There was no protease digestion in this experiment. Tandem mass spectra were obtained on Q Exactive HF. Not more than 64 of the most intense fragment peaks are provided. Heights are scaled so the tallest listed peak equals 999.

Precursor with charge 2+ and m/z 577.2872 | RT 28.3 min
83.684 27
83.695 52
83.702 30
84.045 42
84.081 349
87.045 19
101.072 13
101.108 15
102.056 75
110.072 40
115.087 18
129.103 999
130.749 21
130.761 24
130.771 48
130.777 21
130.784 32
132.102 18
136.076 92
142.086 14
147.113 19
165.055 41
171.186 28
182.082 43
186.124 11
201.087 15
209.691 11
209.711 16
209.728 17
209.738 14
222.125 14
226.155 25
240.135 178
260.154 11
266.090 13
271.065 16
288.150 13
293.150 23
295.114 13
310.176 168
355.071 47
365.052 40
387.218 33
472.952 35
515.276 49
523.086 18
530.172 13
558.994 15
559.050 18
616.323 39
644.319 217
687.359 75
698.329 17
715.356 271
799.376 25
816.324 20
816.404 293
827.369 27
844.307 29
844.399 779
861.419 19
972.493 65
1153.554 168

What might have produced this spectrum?
1. RMVQEAEKY (0.99)

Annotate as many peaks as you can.
| m/z | ion |
|---|---|
| 844.40 | b7 |
| 84.08 | imm(K-NH3) |
| 816.40 | a7 |
| 715.36 | b6 |
| 644.32 | b5 |
| 310.18 | y2 |
| 136.08 | imm(Y) |
| 687.36 | a6 |
| 102.06 | imm(E) |
| 972.49 | b8 |
| 515.28 | b4 |
| 182.08 | y1 |
| 84.05 | imm(E-H2O) |
| 616.32 | a5 |
| 387.22 | b3 |
| 827.37 | b7-NH3 |
| 293.15 | y2-NH3 |
| 698.33 | b6-NH3 |
| 101.11 | imm(K) |
| 101.07 | imm(Q) |
| 288.15 | b2 |
| 260.15 | a2 |